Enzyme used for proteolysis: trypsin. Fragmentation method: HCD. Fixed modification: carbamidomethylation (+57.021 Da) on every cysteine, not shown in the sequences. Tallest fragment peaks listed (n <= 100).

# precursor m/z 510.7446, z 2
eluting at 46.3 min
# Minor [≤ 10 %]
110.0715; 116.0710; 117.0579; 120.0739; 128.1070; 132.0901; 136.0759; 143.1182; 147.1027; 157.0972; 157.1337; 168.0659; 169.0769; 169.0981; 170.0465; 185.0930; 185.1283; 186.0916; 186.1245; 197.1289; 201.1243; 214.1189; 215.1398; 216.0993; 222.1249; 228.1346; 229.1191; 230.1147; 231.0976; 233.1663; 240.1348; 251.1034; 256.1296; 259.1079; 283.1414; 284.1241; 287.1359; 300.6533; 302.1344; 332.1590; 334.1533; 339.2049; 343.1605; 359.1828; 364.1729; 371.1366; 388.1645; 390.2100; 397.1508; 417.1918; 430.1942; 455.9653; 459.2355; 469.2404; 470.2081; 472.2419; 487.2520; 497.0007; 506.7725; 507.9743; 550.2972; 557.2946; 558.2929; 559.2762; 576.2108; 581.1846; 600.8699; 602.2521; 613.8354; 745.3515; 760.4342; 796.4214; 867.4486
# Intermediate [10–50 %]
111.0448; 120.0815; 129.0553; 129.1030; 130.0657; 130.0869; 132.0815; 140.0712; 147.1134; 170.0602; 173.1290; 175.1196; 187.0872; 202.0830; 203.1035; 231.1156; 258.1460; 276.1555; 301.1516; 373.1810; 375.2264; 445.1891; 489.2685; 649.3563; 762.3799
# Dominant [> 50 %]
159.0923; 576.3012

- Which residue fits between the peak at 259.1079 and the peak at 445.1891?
  Here the gap is 186.0812, a match for tryptophan (W) with its residue mass of 186.0793.

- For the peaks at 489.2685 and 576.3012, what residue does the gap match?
  For a gap of 87.0327, the match is serine (S), with residue mass 87.0320.

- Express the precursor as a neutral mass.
  Neutral mass: 1019.475 Da; formula: (m/z − 1.00728) × 2.

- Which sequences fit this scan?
  (pyro)-QFWSNVEK, very strong

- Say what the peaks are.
  120.0815	imm(F)
129.1030	y1-H2O
130.0869	y1-NH3
147.1134	y1
159.0923	imm(W)
186.1245	int NV-CO
201.1243	int VE-CO
202.0830	int SN
214.1189	int NV
229.1191	int VE
231.1156	a2
258.1460	y2-H2O
259.1079	b2
276.1555	y2
283.1414	int SNV-H2O
301.1516	int SNV
334.1533	int FW
343.1605	int NVE
373.1810	y6-NH3^2
375.2264	y3
388.1645	int WSN
417.1918	a3
430.1942	int SNVE
445.1891	b3
472.2419	y4-NH3
489.2685	y4
558.2929	y5-H2O
559.2762	y5-NH3
576.3012	y5
745.3515	y6-NH3
762.3799	y6